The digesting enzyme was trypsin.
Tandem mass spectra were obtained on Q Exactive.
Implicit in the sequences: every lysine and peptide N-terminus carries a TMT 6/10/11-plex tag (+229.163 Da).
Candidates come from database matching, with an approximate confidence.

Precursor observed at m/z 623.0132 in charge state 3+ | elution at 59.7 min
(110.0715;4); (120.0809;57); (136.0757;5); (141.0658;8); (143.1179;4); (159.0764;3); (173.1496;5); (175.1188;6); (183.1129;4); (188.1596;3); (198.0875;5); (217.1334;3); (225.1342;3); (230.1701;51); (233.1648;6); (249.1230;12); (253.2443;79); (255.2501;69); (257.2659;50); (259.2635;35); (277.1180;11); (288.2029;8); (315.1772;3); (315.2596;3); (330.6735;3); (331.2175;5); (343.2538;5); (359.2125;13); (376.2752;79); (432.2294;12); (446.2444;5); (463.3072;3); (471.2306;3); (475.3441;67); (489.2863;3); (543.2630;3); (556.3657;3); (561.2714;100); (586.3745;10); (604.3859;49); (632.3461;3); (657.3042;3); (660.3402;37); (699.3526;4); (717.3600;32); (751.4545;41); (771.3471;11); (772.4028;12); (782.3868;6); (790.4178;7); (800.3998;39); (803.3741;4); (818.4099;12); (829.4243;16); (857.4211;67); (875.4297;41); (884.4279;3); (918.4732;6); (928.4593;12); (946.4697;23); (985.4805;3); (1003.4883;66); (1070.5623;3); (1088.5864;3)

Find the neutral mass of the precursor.
1866.018 Da, the result of (m/z minus 1.00728) times 3.

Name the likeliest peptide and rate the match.
ESDVGTGAGLFEVK (almost certain, 99%)

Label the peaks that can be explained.
imm F at 120.0809, int. GT-H2O at 141.0658, int. GT at 159.0764, intact tag at 230.1701, int. FE-CO at 249.1230, int. FE at 277.1180, a1 at 331.2175, b1 at 359.2125, y1 at 376.2752, b2 at 446.2444, y2 at 475.3441, b3-H2O at 543.2630, b3 at 561.2714, y3-H2O at 586.3745, y3 at 604.3859, a4 at 632.3461, b4 at 660.3402, b5-H2O at 699.3526, b5 at 717.3600, y4 at 751.4545, a6 at 790.4178, b6-H2O at 800.3998, b6 at 818.4099, b7-H2O at 857.4211, b7 at 875.4297, a8 at 918.4732, b8-H2O at 928.4593, b8 at 946.4697, b9-H2O at 985.4805, b9 at 1003.4883

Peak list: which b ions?
b1, b2, b3, b4, b5, b6, b7, b8 and b9.

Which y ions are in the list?
y1, y2, y3 and y4.

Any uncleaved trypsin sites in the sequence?
There are none.

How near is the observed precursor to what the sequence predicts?
Calc. m/z 623.0120, error +2.0 ppm.